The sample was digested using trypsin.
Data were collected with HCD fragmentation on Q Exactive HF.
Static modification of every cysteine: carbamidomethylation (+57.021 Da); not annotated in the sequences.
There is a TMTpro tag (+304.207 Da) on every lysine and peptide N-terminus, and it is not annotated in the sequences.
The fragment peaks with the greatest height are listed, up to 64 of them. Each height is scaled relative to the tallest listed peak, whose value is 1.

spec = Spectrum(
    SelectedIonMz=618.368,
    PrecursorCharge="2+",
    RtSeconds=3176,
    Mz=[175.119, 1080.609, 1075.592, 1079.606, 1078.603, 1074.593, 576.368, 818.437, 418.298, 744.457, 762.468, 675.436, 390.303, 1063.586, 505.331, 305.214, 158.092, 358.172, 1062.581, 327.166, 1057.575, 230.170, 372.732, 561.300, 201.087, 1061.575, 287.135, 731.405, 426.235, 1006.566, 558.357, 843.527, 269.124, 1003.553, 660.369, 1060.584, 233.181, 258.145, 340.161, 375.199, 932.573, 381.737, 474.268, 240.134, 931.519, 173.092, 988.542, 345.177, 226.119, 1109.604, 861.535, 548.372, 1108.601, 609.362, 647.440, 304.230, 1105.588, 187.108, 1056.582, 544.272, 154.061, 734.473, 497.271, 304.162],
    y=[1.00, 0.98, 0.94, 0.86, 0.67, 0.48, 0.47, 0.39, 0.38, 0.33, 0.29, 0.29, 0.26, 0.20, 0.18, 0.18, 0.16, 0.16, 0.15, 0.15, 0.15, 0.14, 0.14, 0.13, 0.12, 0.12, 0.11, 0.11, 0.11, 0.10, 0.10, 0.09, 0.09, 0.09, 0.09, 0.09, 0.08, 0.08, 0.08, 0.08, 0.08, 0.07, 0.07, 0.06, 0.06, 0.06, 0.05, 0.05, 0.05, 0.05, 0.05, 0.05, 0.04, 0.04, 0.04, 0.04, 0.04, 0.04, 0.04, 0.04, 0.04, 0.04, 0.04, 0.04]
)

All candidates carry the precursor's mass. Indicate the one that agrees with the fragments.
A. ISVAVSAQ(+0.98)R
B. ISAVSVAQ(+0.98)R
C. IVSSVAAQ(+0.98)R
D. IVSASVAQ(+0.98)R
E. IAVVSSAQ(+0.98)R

Final answer: B, ISAVSVAQ(+0.98)R.

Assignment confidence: 0.99
Fragment ions:
* 158.092 = y1-17
* 173.092 = int AQ(+0.98)-28
* 175.119 = y1
* 187.108 = int VS
* 201.087 = int AQ(+0.98)
* 240.134 = int SAV-18
* 258.145 = int SAV
* 287.135 = y2-17
* 304.162 = y2
* 305.214 = intact tag
* 345.177 = int SAVS
* 358.172 = y3-17
* 375.199 = y3
* 390.303 = a1
* 418.298 = b1
* 474.268 = y4
* 505.331 = b2
* 544.272 = y5-17
* 548.372 = a3
* 558.357 = b3-18
* 561.300 = y5
* 576.368 = b3
* 609.362 = parent-18^2
* 647.440 = a4
* 660.369 = y6
* 675.436 = b4
* 731.405 = y7
* 734.473 = a5
* 744.457 = b5-18
* 762.468 = b5
* 818.437 = y8
* 843.527 = b6-18
* 861.535 = b6
* 932.573 = b7